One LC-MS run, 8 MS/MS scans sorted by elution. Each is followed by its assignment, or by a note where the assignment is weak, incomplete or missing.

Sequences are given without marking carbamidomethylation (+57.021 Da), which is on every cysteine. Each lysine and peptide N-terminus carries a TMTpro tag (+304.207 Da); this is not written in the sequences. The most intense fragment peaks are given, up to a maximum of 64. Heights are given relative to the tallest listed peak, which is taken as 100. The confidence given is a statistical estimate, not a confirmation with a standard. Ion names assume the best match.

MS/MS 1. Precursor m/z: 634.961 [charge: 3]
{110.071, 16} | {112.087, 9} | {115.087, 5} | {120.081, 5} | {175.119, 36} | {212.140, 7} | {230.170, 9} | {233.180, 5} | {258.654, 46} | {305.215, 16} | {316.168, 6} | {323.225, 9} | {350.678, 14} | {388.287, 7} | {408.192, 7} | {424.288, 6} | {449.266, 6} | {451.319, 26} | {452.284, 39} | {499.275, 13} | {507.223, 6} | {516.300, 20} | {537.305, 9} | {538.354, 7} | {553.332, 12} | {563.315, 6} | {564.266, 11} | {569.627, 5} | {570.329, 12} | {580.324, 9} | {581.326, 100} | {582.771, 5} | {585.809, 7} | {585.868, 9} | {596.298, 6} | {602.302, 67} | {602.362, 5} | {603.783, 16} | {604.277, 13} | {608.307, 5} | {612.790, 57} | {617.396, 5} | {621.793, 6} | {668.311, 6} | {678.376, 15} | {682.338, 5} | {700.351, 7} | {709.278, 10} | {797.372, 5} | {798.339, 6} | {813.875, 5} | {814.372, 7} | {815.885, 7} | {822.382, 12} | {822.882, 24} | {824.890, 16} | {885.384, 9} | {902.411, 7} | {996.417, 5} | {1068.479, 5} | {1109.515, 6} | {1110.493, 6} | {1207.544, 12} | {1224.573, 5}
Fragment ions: 175.119 -> y1, 516.300 -> y4, 258.654 -> y4(2+), 316.168 -> y5(2+), 452.284 -> b1, 581.326 -> b2, 678.376 -> b3, 499.275 -> y4-NH3, 700.351 -> y6-H3PO4, 350.678 -> y6-H3PO4(2+), 408.192 -> y7-H3PO4(2+), 902.411 -> y8-H3PO4, 564.266 -> y10-H3PO4(2+), 1224.573 -> y11-H3PO4, 612.790 -> y11-H3PO4(2+), 563.315 -> b2-H2O, 424.288 -> a1, 553.332 -> a2, 602.302 -> precursor-H3PO4(3+), 112.087 -> immonium R-NH3, 120.081 -> immonium F, 305.215 -> cleaved tag
Candidates:
1) FEPPQSDS(ph)DGQRR: very strong
Theoretical neutral mass: 1901.8594 Da; Intensity explained: 58%; Bond coverage: 6 of 12; Organism: Homo sapiens; Precursor neutral mass: 1901.861 Da

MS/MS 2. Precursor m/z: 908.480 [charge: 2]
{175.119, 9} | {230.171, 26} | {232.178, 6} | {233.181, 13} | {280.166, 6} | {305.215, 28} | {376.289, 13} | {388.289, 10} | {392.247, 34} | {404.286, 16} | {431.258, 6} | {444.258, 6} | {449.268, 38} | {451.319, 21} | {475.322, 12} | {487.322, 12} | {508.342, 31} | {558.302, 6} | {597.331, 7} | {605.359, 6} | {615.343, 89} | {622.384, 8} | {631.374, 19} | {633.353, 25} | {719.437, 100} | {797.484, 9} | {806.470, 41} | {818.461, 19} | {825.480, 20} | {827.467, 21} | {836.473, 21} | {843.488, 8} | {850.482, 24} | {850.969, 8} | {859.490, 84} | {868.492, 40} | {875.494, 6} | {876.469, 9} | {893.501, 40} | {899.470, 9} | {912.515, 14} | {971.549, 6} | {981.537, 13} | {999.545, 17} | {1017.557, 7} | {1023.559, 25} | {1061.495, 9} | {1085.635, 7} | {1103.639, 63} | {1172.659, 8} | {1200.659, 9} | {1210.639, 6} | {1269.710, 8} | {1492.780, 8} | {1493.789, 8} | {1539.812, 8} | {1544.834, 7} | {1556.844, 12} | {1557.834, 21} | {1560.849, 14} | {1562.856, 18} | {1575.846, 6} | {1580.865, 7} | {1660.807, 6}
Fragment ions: 451.319 -> y1, 508.342 -> y2, 622.384 -> y3, 719.437 -> y4, 806.470 -> y5, 893.501 -> y6, 1103.639 -> y8, 392.247 -> b1, 449.268 -> b2, 605.359 -> y3-NH3, 875.494 -> y6-H2O, 876.469 -> y6-NH3, 1085.635 -> y8-H2O, 1172.659 -> y9-H3PO4, 1269.710 -> y10-H3PO4, 431.258 -> b2-H2O, 615.343 -> b4-H3PO4, 825.480 -> b6-H3PO4, 912.515 -> b7-H3PO4, 999.545 -> b8-H3PO4, 1210.639 -> b10-H3PO4, 859.490 -> precursor-H3PO4(2+), 899.470 -> precursor-H2O(2+), 305.215 -> cleaved tag
Candidates:
1) SGPS(ph)PLSSPNGK: strong
Theoretical neutral mass: 1814.9425 Da; Intensity explained: 57%; Bond coverage: 9 of 11; Organism: Homo sapiens; Precursor neutral mass: 1814.945 Da

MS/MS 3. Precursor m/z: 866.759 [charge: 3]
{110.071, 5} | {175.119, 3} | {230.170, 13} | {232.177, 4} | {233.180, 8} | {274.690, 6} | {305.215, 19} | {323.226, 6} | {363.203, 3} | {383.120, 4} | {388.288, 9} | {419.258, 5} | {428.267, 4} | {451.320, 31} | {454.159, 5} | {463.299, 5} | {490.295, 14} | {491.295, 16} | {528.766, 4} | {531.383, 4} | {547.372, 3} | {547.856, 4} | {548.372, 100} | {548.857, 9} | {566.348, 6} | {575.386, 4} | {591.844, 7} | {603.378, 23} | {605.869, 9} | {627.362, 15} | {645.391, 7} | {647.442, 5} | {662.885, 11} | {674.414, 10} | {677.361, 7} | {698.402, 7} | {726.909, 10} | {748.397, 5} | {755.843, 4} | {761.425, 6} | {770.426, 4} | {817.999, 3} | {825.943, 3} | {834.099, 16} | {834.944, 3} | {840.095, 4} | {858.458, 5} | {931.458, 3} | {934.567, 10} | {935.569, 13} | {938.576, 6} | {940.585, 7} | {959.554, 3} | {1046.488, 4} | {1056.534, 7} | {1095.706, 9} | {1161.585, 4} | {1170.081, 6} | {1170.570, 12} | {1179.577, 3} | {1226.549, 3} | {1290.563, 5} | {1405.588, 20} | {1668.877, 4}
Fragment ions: 451.320 -> y1, 566.348 -> y2, 1095.706 -> y4, 605.869 -> y5(2+), 491.295 -> b1, 677.361 -> b3, 748.397 -> b4, 931.458 -> b6-H3PO4, 1046.488 -> b7-H3PO4, 1290.563 -> b9-H3PO4, 1405.588 -> b10-H3PO4, 463.299 -> a1, 834.099 -> precursor-H3PO4(3+), 645.391 -> internal DPK, 305.215 -> cleaved tag
Candidates:
1) WGEAS(ph)NDEDDPKDK: very strong
Theoretical neutral mass: 2597.2468 Da; Intensity explained: 28%; Bond coverage: 7 of 13; Organism: Homo sapiens; Precursor neutral mass: 2597.255 Da

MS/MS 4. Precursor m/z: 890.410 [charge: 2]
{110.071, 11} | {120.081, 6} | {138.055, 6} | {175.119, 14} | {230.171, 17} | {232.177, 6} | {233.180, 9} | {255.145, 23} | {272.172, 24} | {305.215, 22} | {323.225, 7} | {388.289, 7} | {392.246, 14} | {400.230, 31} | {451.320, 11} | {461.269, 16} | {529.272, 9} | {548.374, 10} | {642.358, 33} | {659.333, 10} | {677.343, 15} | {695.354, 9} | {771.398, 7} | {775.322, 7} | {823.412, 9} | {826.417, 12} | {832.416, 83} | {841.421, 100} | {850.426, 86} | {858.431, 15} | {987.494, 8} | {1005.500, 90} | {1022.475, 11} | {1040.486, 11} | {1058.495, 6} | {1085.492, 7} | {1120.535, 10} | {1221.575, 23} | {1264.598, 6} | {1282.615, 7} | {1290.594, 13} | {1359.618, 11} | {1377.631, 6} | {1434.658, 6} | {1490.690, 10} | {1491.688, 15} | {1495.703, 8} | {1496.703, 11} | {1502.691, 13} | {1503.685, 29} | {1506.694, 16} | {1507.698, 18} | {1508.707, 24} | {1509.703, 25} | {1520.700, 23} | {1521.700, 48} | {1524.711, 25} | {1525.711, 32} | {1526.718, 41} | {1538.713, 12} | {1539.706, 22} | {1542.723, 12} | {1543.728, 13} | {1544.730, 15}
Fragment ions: 175.119 -> y1, 272.172 -> y2, 400.230 -> y3, 529.272 -> y4, 642.358 -> y5, 771.398 -> y6, 858.431 -> y7, 1005.500 -> y8, 1120.535 -> y9, 1221.575 -> y10, 392.246 -> b1, 775.322 -> b4, 255.145 -> y2-NH3, 987.494 -> y8-H2O, 1290.594 -> y11-H3PO4, 461.269 -> b2-H3PO4, 677.343 -> b4-H3PO4, 1040.486 -> b7-H3PO4, 1282.615 -> b9-H3PO4, 841.421 -> precursor-H3PO4(2+), 120.081 -> immonium F, 305.215 -> cleaved tag
Candidates:
1) SS(ph)TDFSELEQPR: very strong
Theoretical neutral mass: 1778.8049 Da; Intensity explained: 40%; Bond coverage: 11 of 11; Organism: Homo sapiens; Precursor neutral mass: 1778.805 Da

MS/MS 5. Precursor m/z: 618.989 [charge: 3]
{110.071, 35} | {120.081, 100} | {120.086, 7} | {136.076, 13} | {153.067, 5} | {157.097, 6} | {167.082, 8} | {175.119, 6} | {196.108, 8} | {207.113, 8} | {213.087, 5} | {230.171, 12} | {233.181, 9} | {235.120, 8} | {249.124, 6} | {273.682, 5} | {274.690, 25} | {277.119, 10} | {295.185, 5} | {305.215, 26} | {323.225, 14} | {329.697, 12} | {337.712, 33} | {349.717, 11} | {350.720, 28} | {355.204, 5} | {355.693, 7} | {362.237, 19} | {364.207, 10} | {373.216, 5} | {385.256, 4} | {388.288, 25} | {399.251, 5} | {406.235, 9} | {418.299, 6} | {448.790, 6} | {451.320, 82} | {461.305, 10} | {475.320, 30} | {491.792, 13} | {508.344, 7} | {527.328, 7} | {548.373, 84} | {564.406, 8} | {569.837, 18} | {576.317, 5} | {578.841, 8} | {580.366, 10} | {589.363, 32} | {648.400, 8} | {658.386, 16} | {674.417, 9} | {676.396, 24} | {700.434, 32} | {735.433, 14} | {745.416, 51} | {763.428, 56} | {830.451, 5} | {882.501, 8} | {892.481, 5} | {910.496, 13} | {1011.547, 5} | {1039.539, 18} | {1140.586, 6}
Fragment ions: 451.320 -> y1, 548.373 -> y2, 274.690 -> y2(2+), 362.237 -> b1, 475.320 -> b2, 589.363 -> b3, 676.396 -> b4, 763.428 -> b5, 910.496 -> b6, 1039.539 -> b7, 1140.586 -> b8, 658.386 -> b4-H2O, 745.416 -> b5-H2O, 892.481 -> b6-H2O, 648.400 -> a4, 735.433 -> a5, 882.501 -> a6, 1011.547 -> a7, 249.124 -> internal FE-CO, 277.119 -> internal FE, 120.081 -> immonium F, 305.215 -> cleaved tag
Candidates:
1) GLNSSFETS(ph)PK: strong
Theoretical neutral mass: 1853.9421 Da; Intensity explained: 59%; Bond coverage: 10 of 10; Organism: Homo sapiens; Precursor neutral mass: 1853.945 Da

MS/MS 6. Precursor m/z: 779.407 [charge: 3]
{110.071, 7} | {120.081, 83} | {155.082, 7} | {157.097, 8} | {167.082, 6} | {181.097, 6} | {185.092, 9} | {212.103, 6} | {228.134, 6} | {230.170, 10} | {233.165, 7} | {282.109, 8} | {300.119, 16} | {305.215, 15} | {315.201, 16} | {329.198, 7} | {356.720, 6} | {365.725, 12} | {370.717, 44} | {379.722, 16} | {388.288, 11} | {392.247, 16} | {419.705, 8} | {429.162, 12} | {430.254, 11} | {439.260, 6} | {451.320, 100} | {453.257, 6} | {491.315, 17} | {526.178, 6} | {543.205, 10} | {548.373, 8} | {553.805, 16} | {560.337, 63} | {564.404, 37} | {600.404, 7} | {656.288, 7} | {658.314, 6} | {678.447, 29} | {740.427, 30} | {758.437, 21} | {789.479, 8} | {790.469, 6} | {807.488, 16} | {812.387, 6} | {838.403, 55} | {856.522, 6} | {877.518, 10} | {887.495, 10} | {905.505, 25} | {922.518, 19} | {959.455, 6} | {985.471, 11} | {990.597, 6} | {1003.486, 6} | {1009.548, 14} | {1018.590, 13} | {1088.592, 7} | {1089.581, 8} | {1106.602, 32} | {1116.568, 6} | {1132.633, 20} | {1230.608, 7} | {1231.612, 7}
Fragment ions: 451.320 -> y1, 564.404 -> y2, 678.447 -> y3, 807.488 -> y4, 922.518 -> y5, 1009.548 -> y6, 1106.602 -> y7, 553.805 -> y7(2+), 392.247 -> b1, 491.315 -> b2, 658.314 -> b3, 1003.486 -> b6, 1116.568 -> b7, 1230.608 -> b8, 789.479 -> y4-H2O, 790.469 -> y4-NH3, 1088.592 -> y7-H2O, 1089.581 -> y7-NH3, 560.337 -> b3-H3PO4, 758.437 -> b5-H3PO4, 838.403 -> b5-H2O, 905.505 -> b6-H3PO4, 985.471 -> b6-H2O, 1018.590 -> b7-H3PO4, 1132.633 -> b8-H3PO4, 157.097 -> internal PS-CO, 167.082 -> internal PS-H2O, 185.092 -> internal PS, 212.103 -> internal NP, 228.134 -> internal LN, 282.109 -> internal PSD-H2O, 300.119 -> internal PSD, 429.162 -> internal PSDE, 543.205 -> internal PSDEN, 656.288 -> internal PSDENL, 120.081 -> immonium F, 305.215 -> cleaved tag, 1231.612 -> b8 isotope
Candidates:
1) SVS(ph)PTFLNPSDENLK: very strong
Theoretical neutral mass: 2335.1958 Da; Intensity explained: 73%; Bond coverage: 12 of 14; Organism: Homo sapiens; Precursor neutral mass: 2335.199 Da

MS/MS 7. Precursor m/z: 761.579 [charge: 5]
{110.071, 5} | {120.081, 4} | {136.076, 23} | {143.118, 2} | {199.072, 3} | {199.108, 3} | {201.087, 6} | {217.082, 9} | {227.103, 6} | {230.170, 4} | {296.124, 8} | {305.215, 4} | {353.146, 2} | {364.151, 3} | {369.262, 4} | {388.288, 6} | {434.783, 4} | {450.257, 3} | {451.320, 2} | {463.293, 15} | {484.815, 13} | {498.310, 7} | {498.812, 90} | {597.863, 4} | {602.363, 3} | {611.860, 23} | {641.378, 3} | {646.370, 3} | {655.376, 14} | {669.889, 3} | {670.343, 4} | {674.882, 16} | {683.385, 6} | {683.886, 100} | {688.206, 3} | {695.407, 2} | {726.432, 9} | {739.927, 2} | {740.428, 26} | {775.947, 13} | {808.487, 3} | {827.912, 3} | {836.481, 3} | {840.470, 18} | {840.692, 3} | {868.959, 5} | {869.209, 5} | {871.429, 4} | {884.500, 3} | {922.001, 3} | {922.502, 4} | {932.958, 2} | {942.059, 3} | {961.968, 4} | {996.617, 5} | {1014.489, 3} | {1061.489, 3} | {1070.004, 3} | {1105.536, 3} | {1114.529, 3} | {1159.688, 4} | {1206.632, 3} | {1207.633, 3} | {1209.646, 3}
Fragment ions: 369.262 -> b1(2+), 434.783 -> b2(2+), 463.293 -> b3(2+), 996.617 -> b4, 498.812 -> b4(2+), 611.860 -> b6(2+), 655.376 -> b7(2+), 683.886 -> b8(2+), 740.428 -> b9(2+), 775.947 -> b10(2+), 840.470 -> b11(2+), 217.082 -> y2-H2O, 932.958 -> y14-NH3(2+), 646.370 -> b7-H2O(2+), 674.882 -> b8-H2O(2+), 199.108 -> internal PE-CO, 201.087 -> internal AE, 227.103 -> internal PE, 695.407 -> internal FDK, 808.487 -> internal LFDK, 110.071 -> immonium H, 120.081 -> immonium F, 136.076 -> immonium Y, 305.215 -> cleaved tag
Candidates:
1) KMGAPESGLAEY(ph)LFDKHTLGDSDNES: very weak
2) KMGAPESGLAEYLFDKHTLGDSDNES(ph): very weak
3) KMGAPESGLAEYLFDKHTLGDS(ph)DNES: very weak
4) KMGAPESGLAEYLFDKHT(ph)LGDSDNES: very weak
Organism: Homo sapiens; Precursor neutral mass: 3802.859 Da

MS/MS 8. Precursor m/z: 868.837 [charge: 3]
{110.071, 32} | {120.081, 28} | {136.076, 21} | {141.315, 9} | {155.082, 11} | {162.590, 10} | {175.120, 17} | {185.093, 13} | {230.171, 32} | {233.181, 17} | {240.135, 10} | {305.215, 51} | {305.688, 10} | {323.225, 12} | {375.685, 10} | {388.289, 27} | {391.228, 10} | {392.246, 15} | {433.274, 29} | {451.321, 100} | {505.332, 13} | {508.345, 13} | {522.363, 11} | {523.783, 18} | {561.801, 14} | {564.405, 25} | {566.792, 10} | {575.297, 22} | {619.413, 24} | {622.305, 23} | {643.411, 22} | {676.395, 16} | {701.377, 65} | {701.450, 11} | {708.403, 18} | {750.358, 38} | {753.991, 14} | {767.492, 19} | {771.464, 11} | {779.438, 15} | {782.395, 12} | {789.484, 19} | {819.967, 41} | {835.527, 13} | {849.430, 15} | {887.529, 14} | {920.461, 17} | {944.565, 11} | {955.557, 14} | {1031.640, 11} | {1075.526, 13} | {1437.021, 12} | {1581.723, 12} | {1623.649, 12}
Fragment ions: 451.321 -> y1, 522.363 -> y2, 619.413 -> y3, 392.246 -> b1, 505.332 -> b2, 676.395 -> b4, 789.484 -> b5, 767.492 -> b9(2+), 779.438 -> y9-NH3(2+), 771.464 -> b5-H2O, 944.565 -> b13-H3PO4(2+), 305.215 -> cleaved tag
Candidates:
1) SLGNILQAKPTSS(ph)PAK: moderate
2) SLGNILQAKPT(ph)SSPAK: very weak
3) SLGNILQAKPTS(ph)SPAK: very weak
Organism: Homo sapiens; Precursor neutral mass: 2603.489 Da

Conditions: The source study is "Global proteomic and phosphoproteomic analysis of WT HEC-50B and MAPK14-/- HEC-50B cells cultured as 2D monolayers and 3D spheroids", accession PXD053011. organism=Homo sapiens. CSK lysis, reduction/alkylation, LysC/trypsin digestion, TMTpro 16plex labelling, pooling, high pH reversed-phase fractionation, Fe-NTA phosphopeptide enrichment; nanoLC on Aurora C18, 100 min gradient, Orbitrap Exploris 480 turboTMTpro, HCD. Recorded for this sample: strain: HEC-50B; material: cells; time: 12 days culture; extract: phosphopeptides (Fe-NTA enrichment); mixed conditions: wild type and MAPK14 knockout, 2D monolayer and 3D spheroid; fraction: 3. Protease for the digest: trypsin. The measurements used Orbitrap Exploris 480 as the mass spectrometer and HCD for fragmentation.